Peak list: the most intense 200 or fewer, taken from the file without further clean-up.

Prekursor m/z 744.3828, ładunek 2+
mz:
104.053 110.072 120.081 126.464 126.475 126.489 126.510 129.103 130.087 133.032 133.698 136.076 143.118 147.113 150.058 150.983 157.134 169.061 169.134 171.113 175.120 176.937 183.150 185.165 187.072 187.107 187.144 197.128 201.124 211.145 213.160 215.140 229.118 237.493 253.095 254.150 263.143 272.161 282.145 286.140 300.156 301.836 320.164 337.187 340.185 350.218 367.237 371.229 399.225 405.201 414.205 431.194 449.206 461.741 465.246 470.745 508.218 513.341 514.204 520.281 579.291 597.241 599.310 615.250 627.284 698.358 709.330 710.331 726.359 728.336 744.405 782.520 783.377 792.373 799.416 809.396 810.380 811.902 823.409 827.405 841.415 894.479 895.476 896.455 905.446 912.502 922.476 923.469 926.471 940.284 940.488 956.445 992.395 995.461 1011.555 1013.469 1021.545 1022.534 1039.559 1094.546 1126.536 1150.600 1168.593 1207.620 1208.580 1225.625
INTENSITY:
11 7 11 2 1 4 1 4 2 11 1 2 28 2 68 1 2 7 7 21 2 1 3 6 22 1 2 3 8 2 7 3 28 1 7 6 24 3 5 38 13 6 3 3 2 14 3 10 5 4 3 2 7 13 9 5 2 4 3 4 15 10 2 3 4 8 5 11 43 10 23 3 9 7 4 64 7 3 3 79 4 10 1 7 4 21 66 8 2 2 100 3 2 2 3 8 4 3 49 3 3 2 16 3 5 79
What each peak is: 104.053 is imm M, 110.072 is imm H, 120.081 is imm F, 143.118 is GL-CO internal, 150.058 is y1, 169.061 is EG-H2O internal, 171.113 is GL internal, 185.165 is a2, 187.072 is EG internal, 187.144 is TI-CO internal, 197.128 is TI-H2O internal, 201.124 is VE-CO internal, 213.160 is b2, 215.140 is TI internal, 229.118 is VE internal, 253.095 is HD internal, 263.143 is y2, 282.145 is EGL-H2O internal, 286.140 is VEG internal, 300.156 is EGL internal, 320.164 is y3, 350.218 is b3, 399.225 is IVEG internal, 405.201 is b7-H2O^2, 414.205 is b7^2, 431.194 is y4-H2O, 449.206 is y4, 461.741 is b8-H2O^2, 465.246 is b4, 470.745 is b8^2, 514.204 is HDNF internal, 520.281 is b9^2, 579.291 is b5, 698.358 is a6, 709.330 is b6-NH3, 726.359 is b6, 809.396 is b7-H2O, 810.380 is b7-NH3, 827.405 is b7, 922.476 is b8-H2O, 940.488 is b8, 1021.545 is b9-H2O, 1022.534 is b9-NH3, 1039.559 is b9, 1150.600 is b10-H2O, 1168.593 is b10, 1207.620 is b11-H2O, 1208.580 is b11-NH3, 1225.625 is b11
Ranked matches:
1. VIHDNFTIVEGLM (0.99)
Modified residues: none | Formula: C67H106N16O20S | Calculated monoisotopic mass: 1486.7490 Da | Organism: Sordaria macrospora | Measured neutral mass: 1486.751 Da

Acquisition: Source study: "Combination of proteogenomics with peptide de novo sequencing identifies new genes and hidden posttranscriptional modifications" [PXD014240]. Taxon: Sordaria macrospora. Protein digestion was performed with trypsin.